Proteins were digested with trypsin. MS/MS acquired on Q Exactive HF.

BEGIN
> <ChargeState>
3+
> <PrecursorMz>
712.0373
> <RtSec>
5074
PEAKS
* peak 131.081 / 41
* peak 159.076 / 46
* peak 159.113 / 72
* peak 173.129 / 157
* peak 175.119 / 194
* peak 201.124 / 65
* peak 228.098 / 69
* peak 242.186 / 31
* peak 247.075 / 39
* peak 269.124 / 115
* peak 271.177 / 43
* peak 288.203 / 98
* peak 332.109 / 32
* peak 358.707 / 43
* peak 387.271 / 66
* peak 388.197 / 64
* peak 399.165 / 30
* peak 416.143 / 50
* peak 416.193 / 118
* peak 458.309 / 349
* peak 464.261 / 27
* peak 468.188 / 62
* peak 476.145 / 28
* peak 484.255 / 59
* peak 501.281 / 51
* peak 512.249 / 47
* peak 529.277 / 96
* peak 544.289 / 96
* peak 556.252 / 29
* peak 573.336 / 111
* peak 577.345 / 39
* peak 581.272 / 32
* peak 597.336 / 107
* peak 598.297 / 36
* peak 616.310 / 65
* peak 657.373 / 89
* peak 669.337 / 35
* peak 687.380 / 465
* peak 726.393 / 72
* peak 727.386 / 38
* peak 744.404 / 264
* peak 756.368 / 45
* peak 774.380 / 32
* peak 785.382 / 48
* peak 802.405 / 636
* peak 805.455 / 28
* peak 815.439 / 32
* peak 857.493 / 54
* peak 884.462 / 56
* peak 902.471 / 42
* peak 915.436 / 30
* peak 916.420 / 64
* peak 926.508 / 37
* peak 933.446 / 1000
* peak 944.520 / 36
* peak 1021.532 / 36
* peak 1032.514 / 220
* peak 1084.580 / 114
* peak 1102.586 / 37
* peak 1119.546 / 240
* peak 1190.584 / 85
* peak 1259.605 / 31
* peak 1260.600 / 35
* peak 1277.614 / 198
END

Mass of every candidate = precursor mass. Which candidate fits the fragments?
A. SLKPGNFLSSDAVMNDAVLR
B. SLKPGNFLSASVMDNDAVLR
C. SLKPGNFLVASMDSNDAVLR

B fits best. Ion matches (b and y): 13 for A, 18 for B and 11 for C.

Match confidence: almost certain
Fragment ions:
mz,ion
131.081,internal SA-CO
159.076,internal SA
173.129,a2
175.119,y1
201.124,b2
242.186,internal LK
247.075,internal MD
269.124,internal PGN
271.177,y2-NH3
288.203,y2
387.271,y3
416.143,internal DNDA
416.193,internal PGNF
458.309,y4
476.145,internal MDND
529.277,internal PGNFL
573.336,y5
597.336,b6
616.310,internal PGNFLS
687.380,y6
726.393,b7-H2O
744.404,b7
785.382,y7-NH3
802.405,y7
857.493,b8
915.436,y8-H2O
916.420,y8-NH3
926.508,b9-H2O
933.446,y8
944.520,b9
1032.514,y9
1084.580,b11-H2O
1102.586,b11
1119.546,y10
1190.584,y11
1259.605,y12-H2O
1260.600,y12-NH3
1277.614,y12